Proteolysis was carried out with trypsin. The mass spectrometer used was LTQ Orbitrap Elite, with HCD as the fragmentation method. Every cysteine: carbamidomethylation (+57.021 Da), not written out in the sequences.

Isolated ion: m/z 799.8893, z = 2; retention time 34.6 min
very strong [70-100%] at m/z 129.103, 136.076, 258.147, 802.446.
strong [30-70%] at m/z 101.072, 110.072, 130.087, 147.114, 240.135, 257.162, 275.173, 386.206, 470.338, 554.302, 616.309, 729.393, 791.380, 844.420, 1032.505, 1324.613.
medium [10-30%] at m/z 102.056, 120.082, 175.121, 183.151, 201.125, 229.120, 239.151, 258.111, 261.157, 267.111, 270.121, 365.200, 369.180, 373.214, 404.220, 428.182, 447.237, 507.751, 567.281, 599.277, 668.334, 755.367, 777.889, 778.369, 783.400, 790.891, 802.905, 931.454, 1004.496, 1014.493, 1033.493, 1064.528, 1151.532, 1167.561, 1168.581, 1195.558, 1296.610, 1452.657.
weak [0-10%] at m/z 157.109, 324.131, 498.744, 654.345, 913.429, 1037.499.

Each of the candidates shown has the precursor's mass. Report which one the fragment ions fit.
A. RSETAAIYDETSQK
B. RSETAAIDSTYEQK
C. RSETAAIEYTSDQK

Best fit: B
Matching b and y ions: 7 for A, 15 for B and 7 for C.

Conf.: almost certain, 99%
Peak labels: 147.114 (y1) | 275.173 (y2) | 404.220 (y3) | 567.281 (y4) | 668.334 (y5) | 755.367 (y6) | 616.309 (b6) | 729.393 (b7) | 365.200 (b7^2) | 844.420 (b8) | 931.454 (b9) | 1032.505 (b10) | 1195.558 (b11) | 1324.613 (b12) | 1452.657 (b13) | 129.103 (y1-H2O) | 130.087 (y1-NH3) | 257.162 (y2-H2O) | 258.147 (y2-NH3) | 386.206 (y3-H2O) | 1037.499 (y9-NH3) | 599.277 (b6-NH3) | 1014.493 (b10-H2O) | 507.751 (b10-H2O^2) | 1296.610 (a12) | 790.891 (precursor-H2O^2) | 791.380 (precursor-NH3^2) | 201.125 (int. ID-CO) | 229.120 (int. ID) | 258.111 (int. EQ) | 101.072 (imm(Q)) | 102.056 (imm(E)) | 136.076 (imm(Y))